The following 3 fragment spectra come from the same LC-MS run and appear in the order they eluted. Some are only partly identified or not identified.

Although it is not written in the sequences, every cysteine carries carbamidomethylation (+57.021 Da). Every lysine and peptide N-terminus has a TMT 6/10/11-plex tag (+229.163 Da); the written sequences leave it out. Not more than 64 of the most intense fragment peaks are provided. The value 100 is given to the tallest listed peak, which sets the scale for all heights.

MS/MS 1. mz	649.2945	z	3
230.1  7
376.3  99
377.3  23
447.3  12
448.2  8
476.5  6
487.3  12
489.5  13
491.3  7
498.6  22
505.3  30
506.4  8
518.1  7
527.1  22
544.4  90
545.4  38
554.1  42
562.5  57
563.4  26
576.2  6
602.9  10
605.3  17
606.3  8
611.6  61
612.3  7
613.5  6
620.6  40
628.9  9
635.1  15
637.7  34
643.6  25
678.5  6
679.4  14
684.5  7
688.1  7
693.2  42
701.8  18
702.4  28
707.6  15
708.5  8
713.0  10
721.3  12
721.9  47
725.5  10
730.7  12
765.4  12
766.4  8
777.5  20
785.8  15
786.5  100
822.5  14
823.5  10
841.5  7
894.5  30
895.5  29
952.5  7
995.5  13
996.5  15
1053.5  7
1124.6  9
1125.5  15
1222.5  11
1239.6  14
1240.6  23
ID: none found

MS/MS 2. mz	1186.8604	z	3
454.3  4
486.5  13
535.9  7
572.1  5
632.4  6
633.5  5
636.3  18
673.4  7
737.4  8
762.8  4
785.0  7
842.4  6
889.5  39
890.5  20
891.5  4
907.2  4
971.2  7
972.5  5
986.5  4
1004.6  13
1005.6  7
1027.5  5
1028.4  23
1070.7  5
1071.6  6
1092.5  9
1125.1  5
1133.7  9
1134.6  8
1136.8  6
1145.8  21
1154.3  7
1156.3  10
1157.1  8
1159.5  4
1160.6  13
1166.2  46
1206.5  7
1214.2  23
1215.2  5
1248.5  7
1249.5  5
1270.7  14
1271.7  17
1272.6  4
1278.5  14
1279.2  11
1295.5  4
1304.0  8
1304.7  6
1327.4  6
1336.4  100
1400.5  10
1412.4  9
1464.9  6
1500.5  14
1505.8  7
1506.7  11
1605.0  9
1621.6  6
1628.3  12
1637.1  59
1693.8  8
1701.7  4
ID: TAM[Oxidation]STPHVAEPAENEQDEQDEN[Deamidated]GAEASADLR - good, 85%; alternatively anything else - speculative, 15%
Monoisotopic mass: 3557.5539 Da
Mass error: +1.5 ppm
Matched intensity: 28%
Bonds covered: 10 of 30
Fragment matches: 632.4 is y6 | 889.5 is y9 | 1004.6 is y10 | 1133.7 is y11 | 1248.5 is y12 | 737.4 is b5 | 486.5 is b7²⁺ | 1070.7 is b8 | 535.9 is b8²⁺ | 1270.7 is b10 | 1027.5 is b17²⁺ | 1156.3 is b19²⁺ | 1278.5 is b21²⁺ | 986.5 is y10-H2O | 636.3 is b4 or b10²⁺ | 890.5 is y9+i | 1005.6 is y10+i | 1134.6 is y11+i | 1249.5 is y12+i

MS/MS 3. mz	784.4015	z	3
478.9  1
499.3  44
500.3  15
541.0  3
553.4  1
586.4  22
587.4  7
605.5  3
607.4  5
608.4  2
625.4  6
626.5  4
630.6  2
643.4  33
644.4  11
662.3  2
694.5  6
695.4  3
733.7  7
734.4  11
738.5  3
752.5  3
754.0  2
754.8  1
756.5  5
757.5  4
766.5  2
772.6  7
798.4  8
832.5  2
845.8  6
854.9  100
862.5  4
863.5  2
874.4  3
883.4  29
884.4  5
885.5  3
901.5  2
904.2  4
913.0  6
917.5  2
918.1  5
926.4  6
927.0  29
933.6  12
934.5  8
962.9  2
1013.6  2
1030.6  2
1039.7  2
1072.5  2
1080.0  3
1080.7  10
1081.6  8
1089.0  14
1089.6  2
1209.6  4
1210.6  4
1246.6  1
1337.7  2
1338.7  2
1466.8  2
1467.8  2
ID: TEFSPAAFEQEQLGSPQVR selected as M+1 - tentative, 60%; alternatively TEFSPAAFEQ[Deamidated]EQLGSPQVR - speculative, 35%
Fragment matches, assuming the first: 499.3 is y4 | 586.4 is y5 | 643.4 is y6 | 756.5 is y7 | 1013.6 is y9 | 607.4 is b3 | 694.5 is b4 | 862.5 is b6 | 933.6 is b7 | 1080.7 is b8 | 1209.6 is b9 | 605.5 is b9²⁺ | 1337.7 is b10 | 1466.8 is b11 | 854.9 is b13²⁺ | 883.4 is b14²⁺ | 1089.0 is b18²⁺ | 625.4 is y6-H2O | 738.5 is y7-H2O | 500.3 is y4+i | 587.4 is y5+i | 608.4 is b3+i | 644.4 is y6+i | 695.4 is b4+i | 863.5 is b6+i | 934.5 is b7+i | 1338.7 is b10+i

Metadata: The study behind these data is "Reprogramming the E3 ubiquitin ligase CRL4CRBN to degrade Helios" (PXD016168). Origin (species): Homo sapiens. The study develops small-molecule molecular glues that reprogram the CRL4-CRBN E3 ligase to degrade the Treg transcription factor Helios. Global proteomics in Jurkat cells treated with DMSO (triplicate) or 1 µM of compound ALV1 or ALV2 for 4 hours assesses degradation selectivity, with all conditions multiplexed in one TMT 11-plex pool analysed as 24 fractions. The digest was prepared with trypsin. Acquisition details: instrument Orbitrap Fusion Lumos, fragmentation CID. Expect fragment mass errors of up to 0.5 m/z.